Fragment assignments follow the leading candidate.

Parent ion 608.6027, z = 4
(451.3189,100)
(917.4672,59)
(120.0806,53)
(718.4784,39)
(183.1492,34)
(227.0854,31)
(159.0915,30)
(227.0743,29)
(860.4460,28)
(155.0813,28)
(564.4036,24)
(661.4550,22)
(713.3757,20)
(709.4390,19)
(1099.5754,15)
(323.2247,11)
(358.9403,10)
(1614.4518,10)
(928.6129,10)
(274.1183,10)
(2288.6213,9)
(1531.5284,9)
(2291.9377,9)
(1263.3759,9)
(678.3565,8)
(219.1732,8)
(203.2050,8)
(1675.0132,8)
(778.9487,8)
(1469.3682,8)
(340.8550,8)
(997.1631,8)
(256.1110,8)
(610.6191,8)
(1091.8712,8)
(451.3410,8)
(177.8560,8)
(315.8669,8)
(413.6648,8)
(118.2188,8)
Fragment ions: F immonium 120.0806, internal GP 155.0813, W immonium 159.0915, internal SW 274.1183, y1 451.3189, y2 564.4036, y3 661.4550, b4 713.3757, y4 718.4784, b5 860.4460, b6 917.4672, y6 928.6129, b8-H2O 1099.5754
Sequence: (tmtpro)-YSTGFGLSWLSPIGPLK(tmtpro) [99%]
PTMs: a TMTpro tag on the N-terminus and a TMTpro tag on K17 | Chemical formula: C104[13C]14H181N21[15N]4O29 | Calculated monoisotopic mass: 2430.3808 Da | Precursor mass error: +0.4 ppm | Explained intensity: 59% | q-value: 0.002 | Order taken from the database: Y1-G4, L7-S11, P12-I13

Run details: Cleavage enzyme: trypsin. Instrument used: Orbitrap Exploris 480. Charge deconvolution was applied to those fragments whose charge was readable.